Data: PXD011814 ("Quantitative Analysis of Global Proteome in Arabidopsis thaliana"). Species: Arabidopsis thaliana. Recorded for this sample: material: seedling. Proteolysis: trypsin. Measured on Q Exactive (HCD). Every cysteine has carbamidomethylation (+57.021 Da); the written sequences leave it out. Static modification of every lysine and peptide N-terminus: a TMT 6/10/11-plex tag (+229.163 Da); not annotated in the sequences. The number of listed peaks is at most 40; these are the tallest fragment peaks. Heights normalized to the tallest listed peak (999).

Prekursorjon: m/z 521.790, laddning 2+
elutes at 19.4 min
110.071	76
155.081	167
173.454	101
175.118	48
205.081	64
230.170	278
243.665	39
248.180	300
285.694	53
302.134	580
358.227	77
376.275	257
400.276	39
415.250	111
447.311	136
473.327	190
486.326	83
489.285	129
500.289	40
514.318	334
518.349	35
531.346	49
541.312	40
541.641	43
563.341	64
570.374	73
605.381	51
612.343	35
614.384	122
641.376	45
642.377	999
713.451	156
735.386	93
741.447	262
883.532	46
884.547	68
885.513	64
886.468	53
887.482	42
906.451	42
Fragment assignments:
ion	m/z
y2	205.081
y3	302.134
b1	358.227
b2	415.250
b3	514.318
b4	642.377
b5	741.447
a3	486.326
a4	614.384
a5	713.451
internal PG	155.081
cleaved tag	230.170
First choice: QGVQVPGE, probability 99%
PTMs: only the fixed ones | Molecular formula: C42[13C]4H76N11[15N]O15 | Matched intensity: 59% | Cleavages seen: 6 of 7 | Protein's organism: Arabidopsis thaliana | Observed mass: 1041.565 Da | Order not shown by the fragments: G7-E8